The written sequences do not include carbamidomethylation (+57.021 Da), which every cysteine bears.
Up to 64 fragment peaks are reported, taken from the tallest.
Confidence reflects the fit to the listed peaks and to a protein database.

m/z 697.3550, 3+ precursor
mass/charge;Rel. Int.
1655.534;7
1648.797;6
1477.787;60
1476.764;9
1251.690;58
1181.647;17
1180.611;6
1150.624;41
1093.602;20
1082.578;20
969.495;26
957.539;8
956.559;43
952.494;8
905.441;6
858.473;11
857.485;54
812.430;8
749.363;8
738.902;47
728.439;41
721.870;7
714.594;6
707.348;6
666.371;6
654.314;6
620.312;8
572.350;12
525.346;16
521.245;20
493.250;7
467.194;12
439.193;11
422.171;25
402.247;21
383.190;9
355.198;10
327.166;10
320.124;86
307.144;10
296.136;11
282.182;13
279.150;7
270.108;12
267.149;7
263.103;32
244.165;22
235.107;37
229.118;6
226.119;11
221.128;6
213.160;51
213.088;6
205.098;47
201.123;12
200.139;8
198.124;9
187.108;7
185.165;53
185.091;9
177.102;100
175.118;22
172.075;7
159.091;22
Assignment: GFDFFPQTGHVEGVAVLNR 0.99
Calculated monoisotopic mass: 2089.0381 Da | Precursor mass error: +2.4 ppm | Backbone bonds with an ion: 13 of 18 | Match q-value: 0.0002 | Precursor neutral mass: 2089.043 Da | Residues the ladder does not order: G1-F2, P6-Q7, G13-V14, A15-V16, L17-N18
Annotated peaks: {"y1+": 175.118, "y3+": 402.247, "y5+": 572.350, "y7+": 728.439, "y8+": 857.485, "y9+": 956.559, "y10+": 1093.602, "y11+": 1150.624, "y12+": 1251.690, "y14+": 1476.764, "y14++": 738.902, "y15++": 812.430, "b2+": 205.098, "b3+": 320.124, "b4+": 467.194, "a2+": 177.102, "internal VL-CO": 185.165, "internal PQ-CO": 198.124, "internal VE-CO": 201.123, "internal VL": 213.160, "internal PQ": 226.119, "internal VE": 229.118, "internal FD-CO": 235.107, "internal FD": 263.103, "internal TGH": 296.136, "internal PQT": 327.166, "internal PQTGH": 521.245, "internal PQTGHV": 620.312}

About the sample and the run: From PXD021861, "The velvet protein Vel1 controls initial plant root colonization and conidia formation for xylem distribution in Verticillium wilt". Source species: Verticillium dahliae JR2. Sample details: strain: JR2; material: mycelium; medium: potato dextrose medium; time: 72 h growth; extract: GFP-Trap affinity pull-down. Protein digestion was performed with trypsin. Instrument for these spectra: Q Exactive HF. Note that fragments of known charge are reported as if singly charged.